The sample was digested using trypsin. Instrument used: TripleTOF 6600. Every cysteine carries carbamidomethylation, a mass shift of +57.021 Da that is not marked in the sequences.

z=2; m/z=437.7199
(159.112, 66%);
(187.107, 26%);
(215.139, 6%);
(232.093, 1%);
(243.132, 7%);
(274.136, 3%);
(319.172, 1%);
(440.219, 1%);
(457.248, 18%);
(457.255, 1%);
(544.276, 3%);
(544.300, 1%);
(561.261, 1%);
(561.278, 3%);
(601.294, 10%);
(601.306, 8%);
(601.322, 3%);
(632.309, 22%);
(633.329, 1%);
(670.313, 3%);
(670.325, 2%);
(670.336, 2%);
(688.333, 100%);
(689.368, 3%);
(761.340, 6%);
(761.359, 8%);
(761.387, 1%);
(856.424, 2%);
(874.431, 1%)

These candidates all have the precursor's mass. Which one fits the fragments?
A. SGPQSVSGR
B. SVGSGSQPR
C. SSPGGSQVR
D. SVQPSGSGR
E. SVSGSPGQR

E, peptide SVSGSPGQR.

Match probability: 99%
Annotation:
688.333  y(7)
159.112  a(2)
187.107  b(2)
601.306  y(6)
544.276  y(5)
274.136  b(3)
670.325  y(7)-H2O
874.431  precursor
232.093  int(SGS)
440.219  y(4)-NH3
457.255  y(4)